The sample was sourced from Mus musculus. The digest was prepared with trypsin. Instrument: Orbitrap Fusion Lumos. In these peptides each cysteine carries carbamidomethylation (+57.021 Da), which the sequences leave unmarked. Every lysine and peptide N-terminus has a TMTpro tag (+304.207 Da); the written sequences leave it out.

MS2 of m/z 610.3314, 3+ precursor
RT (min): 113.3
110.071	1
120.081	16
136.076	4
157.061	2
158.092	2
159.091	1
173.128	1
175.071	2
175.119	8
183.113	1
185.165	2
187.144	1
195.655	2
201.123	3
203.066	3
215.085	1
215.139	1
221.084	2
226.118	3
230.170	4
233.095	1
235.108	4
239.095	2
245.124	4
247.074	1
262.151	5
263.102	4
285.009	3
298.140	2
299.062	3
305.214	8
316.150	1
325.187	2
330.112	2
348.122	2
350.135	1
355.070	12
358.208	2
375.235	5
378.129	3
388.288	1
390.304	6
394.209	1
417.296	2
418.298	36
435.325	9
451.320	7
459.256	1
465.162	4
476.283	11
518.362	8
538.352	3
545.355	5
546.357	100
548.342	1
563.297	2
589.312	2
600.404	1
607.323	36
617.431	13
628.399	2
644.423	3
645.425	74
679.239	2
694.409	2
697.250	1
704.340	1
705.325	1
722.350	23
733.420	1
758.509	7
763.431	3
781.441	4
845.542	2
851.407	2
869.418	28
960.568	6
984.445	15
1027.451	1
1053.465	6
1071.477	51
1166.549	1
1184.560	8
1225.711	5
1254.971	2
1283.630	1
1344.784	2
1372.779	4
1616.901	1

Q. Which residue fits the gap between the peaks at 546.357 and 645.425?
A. The interval measures 99.068 and matches valine (V), residue mass 99.068.

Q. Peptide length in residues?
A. Number of residues: 13.

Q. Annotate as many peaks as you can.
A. 120.081 (imm. F), 158.092 (y_1-NH3), 173.128 (internal IS-CO), 175.071 (internal SD-CO), 175.119 (y_1), 183.113 (internal IS-H2O), 187.144 (internal TL-CO), 201.123 (internal IS), 203.066 (internal SD), 215.085 (internal MT-H2O), 215.139 (internal TL), 233.095 (internal MT), 235.108 (internal DF-CO), 245.124 (y_2-NH3), 247.074 (internal DM), 262.151 (y_2), 263.102 (internal DF), 298.140 (internal ISD-H2O), 305.214 (cleaved tag), 316.150 (internal ISD), 330.112 (internal DMT-H2O), 348.122 (internal DMT), 350.135 (internal SDF), 358.208 (y_3-NH3), 375.235 (y_3), 378.129 (internal DFD), 390.304 (a_1), 418.298 (b_1), 459.256 (y_4-NH3), 465.162 (internal SDFD), 476.283 (y_4), 518.362 (a_2), 546.357 (b_2), 589.312 (y_5-H2O), 607.323 (y_5), 617.431 (a_3), 628.399 (b_3-NH3), 645.425 (b_3), 704.340 (y_6-H2O), 705.325 (y_6-NH3), 722.350 (y_6), 758.509 (b_4), 845.542 (b_5), 851.407 (y_7-H2O), 869.418 (y_7), 960.568 (b_6), 984.445 (y_8), 1053.465 (y_9-H2O), 1071.477 (y_9), 1166.549 (y_10-H2O), 1184.560 (y_10), 1283.630 (y_11)

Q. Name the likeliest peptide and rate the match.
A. LQVISDFDMTLSR
Posterior probability: 99%

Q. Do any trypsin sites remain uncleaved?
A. Count: 0.

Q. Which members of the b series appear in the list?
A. b1, b2, b3, b4, b5 and b6.

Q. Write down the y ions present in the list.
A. y1, y2, y3, y4, y5, y6, y7, y8, y9, y10 and y11.

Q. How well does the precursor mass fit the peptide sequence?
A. The m/z should be 610.3315 in theory, so the error is -0.1 ppm.